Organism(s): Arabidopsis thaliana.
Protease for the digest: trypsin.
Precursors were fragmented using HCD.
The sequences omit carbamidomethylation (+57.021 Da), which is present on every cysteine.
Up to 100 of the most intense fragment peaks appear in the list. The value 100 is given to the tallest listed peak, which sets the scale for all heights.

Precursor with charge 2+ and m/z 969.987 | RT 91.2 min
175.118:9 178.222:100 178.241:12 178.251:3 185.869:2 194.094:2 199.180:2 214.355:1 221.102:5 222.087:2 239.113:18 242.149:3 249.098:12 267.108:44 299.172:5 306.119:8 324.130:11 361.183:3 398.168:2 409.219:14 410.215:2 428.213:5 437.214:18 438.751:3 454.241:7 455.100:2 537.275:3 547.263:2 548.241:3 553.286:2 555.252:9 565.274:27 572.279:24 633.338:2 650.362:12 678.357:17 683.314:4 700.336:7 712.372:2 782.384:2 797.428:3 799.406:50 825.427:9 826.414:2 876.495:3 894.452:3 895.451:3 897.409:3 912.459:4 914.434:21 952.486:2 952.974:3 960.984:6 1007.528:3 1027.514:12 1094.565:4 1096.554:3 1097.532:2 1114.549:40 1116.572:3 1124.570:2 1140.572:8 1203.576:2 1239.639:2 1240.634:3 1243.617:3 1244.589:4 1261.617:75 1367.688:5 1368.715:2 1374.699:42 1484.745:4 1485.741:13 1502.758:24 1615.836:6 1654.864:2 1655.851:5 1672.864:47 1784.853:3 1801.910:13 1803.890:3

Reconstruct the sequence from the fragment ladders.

The neutral mass of the precursor (m/z 969.987, 2+) is 1937.959 Da.

With water plus a proton (19.018) as the starting point, the y ladder from the C-terminus reads:
y1 175.118: +156.100 = R
y? 361.183: +186.065 = a gap consistent with W, or A + D, or E + G
y? 572.279: +211.096 = a gap consistent with N + P
y? 700.336: +128.057 = Q
y? 799.406: +99.070 = V
y? 914.434: +115.028 = D
y? 1027.514: +113.080 = L/I
y? 1114.549: +87.035 = S
y? 1261.617: +147.068 = F
y? 1374.699: +113.082 = L/I
y? 1502.758: +128.059 = Q
y? 1615.836: +113.078 = L/I
y? 1672.864: +57.028 = G
y? 1801.910: +129.046 = E
The gap from the last y ion to the whole peptide (MH+) is 137.06, which corresponds to H

b-ion series, N-terminus onward, starting at 1.007 (a proton):
b2 267.108: +266.101 = a gap consistent with E + H
b3 324.130: +57.022 = G
b4 437.214: +113.084 = L/I
b5 565.274: +128.060 = Q
b6 678.357: +113.083 = L/I
b7 825.427: +147.070 = F
b8 912.459: +87.032 = S
b10 1140.572: +228.113 = a gap consistent with D + L/I, or E + V, or M + P
b11 1239.639: +99.067 = V
b12 1367.688: +128.049 = Q

Putting the steps together: HEGLQLFSLDVQ<211.096><186.065>R. This is not a full sequence. L = Leu or Ile.

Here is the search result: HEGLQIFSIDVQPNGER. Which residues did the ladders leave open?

The gap of 211.096 is PN, calculated 211.096.
The gap of 186.065 is GE, calculated 186.064.
The whole peptide comes to 1937.960 Da, against 1937.959 measured.

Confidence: high
What each peak is:
175.118: y1
239.113: a2
242.149: int LQ
249.098: b2-H2O
267.108: b2
299.172: int GLQ
306.119: b3-H2O
324.130: b3
361.183: y3
398.168: int PNGE
409.219: a4
428.213: int EGLQ
437.214: b4
537.275: a5
547.263: b5-H2O
548.241: b5-NH3
555.252: y5-NH3
565.274: b5
572.279: y5
650.362: a6
678.357: b6
683.314: y6-NH3
700.336: y6
782.384: y7-NH3
797.428: a7
799.406: y7
825.427: b7
894.452: b8-H2O
895.451: b8-H2O M+1
897.409: y8-NH3
912.459: b8
914.434: y8
960.984: prec-H2O 2+
1007.528: b9-H2O
1027.514: y9
1097.532: y10-NH3
1114.549: y10
1140.572: b10
1239.639: b11
1240.634: b11 M+1
1243.617: y11-H2O
1244.589: y11-NH3
1261.617: y11
1367.688: b12
1374.699: y12
1484.745: y13-H2O
1485.741: y13-NH3
1502.758: y13
1615.836: y14
1654.864: y15-H2O
1655.851: y15-NH3
1672.864: y15
1801.910: y16